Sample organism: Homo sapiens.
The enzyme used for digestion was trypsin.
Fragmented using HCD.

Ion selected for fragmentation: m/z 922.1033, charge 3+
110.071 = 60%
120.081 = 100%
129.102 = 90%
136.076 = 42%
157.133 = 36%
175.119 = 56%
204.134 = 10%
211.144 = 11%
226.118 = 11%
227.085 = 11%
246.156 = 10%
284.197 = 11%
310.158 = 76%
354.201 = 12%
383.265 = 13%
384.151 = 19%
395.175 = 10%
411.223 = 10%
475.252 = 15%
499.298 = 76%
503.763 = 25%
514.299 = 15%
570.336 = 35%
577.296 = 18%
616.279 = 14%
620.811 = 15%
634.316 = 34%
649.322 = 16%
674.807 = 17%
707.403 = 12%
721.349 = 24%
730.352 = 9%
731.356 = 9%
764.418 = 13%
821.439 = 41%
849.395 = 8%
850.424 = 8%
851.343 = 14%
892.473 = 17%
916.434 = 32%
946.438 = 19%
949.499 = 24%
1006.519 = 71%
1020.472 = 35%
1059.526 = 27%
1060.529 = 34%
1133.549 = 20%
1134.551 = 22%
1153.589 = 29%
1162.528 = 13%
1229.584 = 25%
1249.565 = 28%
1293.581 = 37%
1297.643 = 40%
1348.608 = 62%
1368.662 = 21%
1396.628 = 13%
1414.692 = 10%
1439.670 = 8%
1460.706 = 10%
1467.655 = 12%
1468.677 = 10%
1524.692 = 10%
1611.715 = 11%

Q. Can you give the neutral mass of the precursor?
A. By the relation M = (m/z − 1.00728) × 3, M is 2763.288 Da.

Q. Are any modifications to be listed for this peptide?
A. Negative.

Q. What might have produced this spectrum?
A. AIEMERGNFGGSFAGSFGGAGGHAPGVAR
Chance of being right: 0.99
Could also be: none

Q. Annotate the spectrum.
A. 110.071 (imm. H); 120.081 (imm. F); 157.133 (a2+); 175.119 (y1+); 226.118 (internal APG); 246.156 (y2+); 354.201 (y7++); 411.223 (y9++); 475.252 (y11++); 499.298 (y5+); 503.763 (y12++); 570.336 (y6+); 577.296 (y13++); 616.279 (b12-H2O++); 620.811 (y14++); 649.322 (y15++); 707.403 (y7+); 730.352 (b6+); 764.418 (y8+); 821.439 (y9+); 892.473 (y10+); 916.434 (precursor-NH3+++); 949.499 (y11+); 1006.519 (y12+); 1153.589 (y13+); 1162.528 (b11+); 1249.565 (b12+); 1297.643 (y15+); 1396.628 (b13+); 1439.670 (a14+); 1467.655 (b14+); 1524.692 (b15+); 1611.715 (b16+)

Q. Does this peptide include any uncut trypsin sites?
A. The missed-cleavage count is 1, with no cut after R6.

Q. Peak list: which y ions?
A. y1, y2, y5, y6, y7, y8, y9, y10, y11, y12, y13, y14 and y15.

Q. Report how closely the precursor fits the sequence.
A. Compared with the calculated m/z (922.1051), the error amounts to -2.0 ppm.